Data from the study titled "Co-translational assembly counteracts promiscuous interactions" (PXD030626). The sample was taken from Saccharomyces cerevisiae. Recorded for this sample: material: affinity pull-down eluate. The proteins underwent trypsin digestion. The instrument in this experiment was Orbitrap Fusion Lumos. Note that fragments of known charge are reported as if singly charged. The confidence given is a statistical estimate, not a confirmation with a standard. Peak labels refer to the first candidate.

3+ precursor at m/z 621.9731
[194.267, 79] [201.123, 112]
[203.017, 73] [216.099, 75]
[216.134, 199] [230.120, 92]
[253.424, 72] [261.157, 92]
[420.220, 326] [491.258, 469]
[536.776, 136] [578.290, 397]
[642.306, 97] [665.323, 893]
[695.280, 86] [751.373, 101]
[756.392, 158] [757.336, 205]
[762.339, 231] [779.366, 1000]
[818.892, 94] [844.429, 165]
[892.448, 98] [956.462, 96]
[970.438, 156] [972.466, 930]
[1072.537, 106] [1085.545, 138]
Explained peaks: 420.220: y4+, 491.258: y5+, 578.290: y6+, 665.323: y7+, 779.366: y8+, 892.448: y9+, 216.134: b2+, 756.392: b8+, 972.466: b10+, 1085.545: b11+, 762.339: y8-NH3+
Shortlist:
  SKPSSPTATDINSSASASR | probable, 90%
Calculated monoisotopic mass: 1862.8970 Da
Share of listed intensity explained: 72%
Cleavages seen: 8 of 18
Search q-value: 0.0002
Protein match: Uncharacterized protein JIP4 (JIP4, Q03361)
Position in protein: 705-723
Measured neutral mass: 1862.897 Da